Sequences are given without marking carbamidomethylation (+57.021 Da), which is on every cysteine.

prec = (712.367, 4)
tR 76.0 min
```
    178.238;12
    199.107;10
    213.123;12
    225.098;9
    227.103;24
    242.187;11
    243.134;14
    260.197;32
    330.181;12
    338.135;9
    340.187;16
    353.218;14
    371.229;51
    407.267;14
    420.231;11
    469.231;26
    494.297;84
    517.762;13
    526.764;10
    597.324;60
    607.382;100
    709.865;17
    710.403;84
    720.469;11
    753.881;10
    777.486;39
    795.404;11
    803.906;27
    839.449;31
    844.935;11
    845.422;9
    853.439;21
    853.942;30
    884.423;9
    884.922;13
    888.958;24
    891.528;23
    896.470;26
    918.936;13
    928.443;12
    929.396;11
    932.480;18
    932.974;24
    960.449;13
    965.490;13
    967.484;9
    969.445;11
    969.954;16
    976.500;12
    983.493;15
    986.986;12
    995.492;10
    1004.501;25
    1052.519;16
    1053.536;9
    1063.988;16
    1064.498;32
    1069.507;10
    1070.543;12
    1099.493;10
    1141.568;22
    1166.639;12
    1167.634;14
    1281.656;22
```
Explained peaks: 260.197 [y2], 407.267 [y3], 494.297 [y4], 607.382 [y5], 720.469 [y6], 777.486 [y7], 891.528 [y8], 1166.639 [y11], 1281.656 [y12], 709.865 [y13^2+], 803.906 [y15^2+], 853.439 [y16^2+], 888.958 [y17^2+], 932.480 [y18^2+], 1004.501 [y20^2+], 242.187 [b2], 371.229 [b3], 597.324 [b5], 710.403 [b6], 839.449 [b7], 420.231 [b7^2+], 896.470 [b8], 983.493 [b9], 1070.543 [b10], 1141.568 [b11], 884.423 [b17^2+], 1063.988 [b21^2+], 844.935 [y16-NH3^2+], 967.484 [y19-NH3^2+], 995.492 [y20-H2O^2+], 353.218 [b3-H2O], 965.490 [b9-H2O], 1052.519 [b10-H2O], 526.764 [b10-H2O^2+], 918.936 [b18-H2O^2+], 969.445 [b19-H2O^2+], 969.954 [b19-NH3^2+], 199.107 [EP-CO internal], 225.098 [SH internal], 227.103 [EP internal], 243.134 [IE internal], 340.187 [IEP internal], 469.231 [IEPE internal], 853.942 [y16^2+ isotope], 884.922 [b17^2+ isotope], 932.974 [y18^2+ isotope], 1064.498 [b21^2+ isotope], 1167.634 [y11 isotope]
What it could be:
- KIEPELEGSSAVTSHDSSTNGLISFIK, probability 99%
Modifications: none | Calculated monoisotopic mass: 2845.4345 Da | Intensity explained: 87% | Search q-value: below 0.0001 | From protein: Glucose-6-phosphate isomerase (Gpi, P06745) | Position in protein: 524-550 | Measured neutral mass: 2845.439 Da | Residues the ladder does not order: K1-I2, P4-E5, T13-S14, S18-T19, I26-K27

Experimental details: Biological source: Mus musculus. Recorded for this sample: strain: C57; material: sensorimotor cortex homogenate; treatment: alpha-synuclein preformed fibrils; time: 3 months post-injection; extract: phosphopeptide enrichment (PolyMAC). Proteins were digested with trypsin. Instrument used: Orbitrap Fusion Lumos. Fragmentation used: HCD.